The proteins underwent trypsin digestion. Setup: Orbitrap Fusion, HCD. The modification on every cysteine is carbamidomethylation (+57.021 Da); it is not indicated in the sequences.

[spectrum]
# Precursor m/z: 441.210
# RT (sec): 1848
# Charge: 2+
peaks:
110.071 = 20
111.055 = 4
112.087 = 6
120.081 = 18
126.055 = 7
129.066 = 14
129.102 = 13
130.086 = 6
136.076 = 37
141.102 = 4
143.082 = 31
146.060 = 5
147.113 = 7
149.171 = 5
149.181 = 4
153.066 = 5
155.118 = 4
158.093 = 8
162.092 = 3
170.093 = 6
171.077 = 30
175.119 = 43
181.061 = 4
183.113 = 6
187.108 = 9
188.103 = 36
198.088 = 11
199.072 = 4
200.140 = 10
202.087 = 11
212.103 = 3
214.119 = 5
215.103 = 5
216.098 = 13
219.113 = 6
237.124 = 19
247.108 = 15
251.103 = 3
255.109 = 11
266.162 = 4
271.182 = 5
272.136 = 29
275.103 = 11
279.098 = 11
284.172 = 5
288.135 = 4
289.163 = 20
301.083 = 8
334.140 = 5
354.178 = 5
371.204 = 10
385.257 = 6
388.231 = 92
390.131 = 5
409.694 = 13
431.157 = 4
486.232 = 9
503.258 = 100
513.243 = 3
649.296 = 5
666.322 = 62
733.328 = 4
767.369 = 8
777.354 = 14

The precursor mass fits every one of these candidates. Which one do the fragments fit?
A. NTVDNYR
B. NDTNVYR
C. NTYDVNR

NTYDVNR, candidate C.

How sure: 99%
What each peak is:
  503.26 y4
  388.23 y3
  666.32 y5
  175.12 y1
  136.08 Y immonium
  188.10 a2
  272.14 y2-NH3
  289.16 y2
  216.10 b2
  279.10 int(YD)
  198.09 b2-H2O
  371.20 y3-NH3
  187.11 int(DV-CO)
  486.23 y4-NH3
  158.09 y1-NH3
  767.37 y6
  112.09 R-NH3 immonium
  649.30 y5-NH3
  214.12 int(VN)
  215.10 int(DV)
  199.07 b2-NH3
  251.10 int(YD-CO)